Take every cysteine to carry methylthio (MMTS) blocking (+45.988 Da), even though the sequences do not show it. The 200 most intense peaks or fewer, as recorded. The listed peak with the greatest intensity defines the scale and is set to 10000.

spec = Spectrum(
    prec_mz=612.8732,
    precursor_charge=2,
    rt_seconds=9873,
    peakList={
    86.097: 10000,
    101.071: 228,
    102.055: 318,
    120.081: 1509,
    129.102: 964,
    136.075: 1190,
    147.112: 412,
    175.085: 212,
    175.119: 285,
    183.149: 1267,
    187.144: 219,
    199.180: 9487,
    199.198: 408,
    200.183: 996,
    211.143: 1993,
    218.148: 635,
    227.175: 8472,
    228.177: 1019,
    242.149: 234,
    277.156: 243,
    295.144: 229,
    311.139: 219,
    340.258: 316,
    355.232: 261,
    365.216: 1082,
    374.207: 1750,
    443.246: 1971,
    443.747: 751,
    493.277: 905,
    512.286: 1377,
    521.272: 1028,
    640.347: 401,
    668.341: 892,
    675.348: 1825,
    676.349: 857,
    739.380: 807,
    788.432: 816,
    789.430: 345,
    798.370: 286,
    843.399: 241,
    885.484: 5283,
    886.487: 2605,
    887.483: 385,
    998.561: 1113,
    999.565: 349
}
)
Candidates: {"LIIPLYFFAK": 0.99}
Elemental formula: C65H97N11O12
Calculated monoisotopic mass: 1223.7318 Da
Mass error: +0.0 ppm
Matched intensity: 93%
Backbone bonds with an ion: 8 of 9
From protein: Probable transcription factor TDA9 (TDA9, Q04545)
Protein positions: 1019-1028
Organism: Saccharomyces cerevisiae
Precursor neutral mass: 1223.732 Da
Order not fixed by the main ion series: none
Matched peaks: imm. L/I 86.097; a2 199.180; b2 227.175; y7 885.484; y7 isotope 886.487; IP internal 211.143; y7(2+) 443.246; y5 675.348; PLY internal 374.207; imm. F 120.081; y4 512.286; IP-CO internal 183.149; imm. Y 136.075; y8 998.561; y3 365.216; PLYF internal 521.272; b2 isotope 228.177; a2 isotope 200.183; y1-H2O 129.102; PLYFF internal 668.341; y5 isotope 676.349; y6 788.432; PLYFFA internal 739.380; y7(2+) isotope 443.747; y2 218.148; y1 147.112; y8 isotope 999.565; y6 isotope 789.430; b3 340.258; LY internal 277.156; FF internal 295.144; YF internal 311.139

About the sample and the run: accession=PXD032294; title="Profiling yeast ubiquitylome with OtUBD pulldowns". The sample material stems from Saccharomyces cerevisiae. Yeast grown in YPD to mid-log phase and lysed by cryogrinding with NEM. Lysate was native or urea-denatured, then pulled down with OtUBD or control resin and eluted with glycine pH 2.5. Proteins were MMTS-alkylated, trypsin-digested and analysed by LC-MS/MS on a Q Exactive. Experimental condition: material: whole cell lysate, affinity pulldown eluate; medium: YPD; time: mid-exponential phase. Proteins were proteolysed with trypsin. The mass spectrometer used for acquisition was Q Exactive.